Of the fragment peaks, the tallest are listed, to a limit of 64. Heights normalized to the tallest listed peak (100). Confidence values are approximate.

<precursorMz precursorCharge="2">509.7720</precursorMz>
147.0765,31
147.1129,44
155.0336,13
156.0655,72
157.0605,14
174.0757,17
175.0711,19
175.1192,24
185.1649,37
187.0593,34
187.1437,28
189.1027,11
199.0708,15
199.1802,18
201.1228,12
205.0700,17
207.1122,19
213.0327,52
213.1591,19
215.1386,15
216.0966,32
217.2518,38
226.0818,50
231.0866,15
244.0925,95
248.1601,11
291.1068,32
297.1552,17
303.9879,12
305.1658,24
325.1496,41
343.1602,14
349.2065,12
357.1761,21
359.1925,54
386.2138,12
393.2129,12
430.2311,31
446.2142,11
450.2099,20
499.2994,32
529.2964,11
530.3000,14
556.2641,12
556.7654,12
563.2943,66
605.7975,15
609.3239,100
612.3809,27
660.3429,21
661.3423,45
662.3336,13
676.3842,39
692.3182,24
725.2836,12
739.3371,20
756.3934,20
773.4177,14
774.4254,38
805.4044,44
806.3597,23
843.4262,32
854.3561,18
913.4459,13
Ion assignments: 175.1192 (y1), 450.2099 (y3), 563.2943 (y4), 676.3842 (y5), 244.0925 (b2), 343.1602 (b3), 386.2138 (y3-CH4SO), 499.2994 (y4-CH4SO), 612.3809 (y5-CH4SO), 226.0818 (b2-H2O), 325.1496 (b3-H2O), 216.0966 (a2)
Shortlist:
- ENVILQM[+15.9949]R	0.99
Formula: C42H75N13O14S
Explained intensity: 26%
Bonds covered: 5 of 7
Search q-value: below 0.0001
Organism: Bos taurus
Probable second peptide in the scan: NEIMVAPDK, 2+, precursor 508.76. Ions: 147.1129 (y1), 357.1761 (b3), 359.1925 (y3), 430.2311 (y4), 529.2964 (y5), 773.4177 (y7)

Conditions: The material is from Bos taurus. Proteolytic enzyme: trypsin. Fragmentation by HCD; spectra measured on Q Exactive.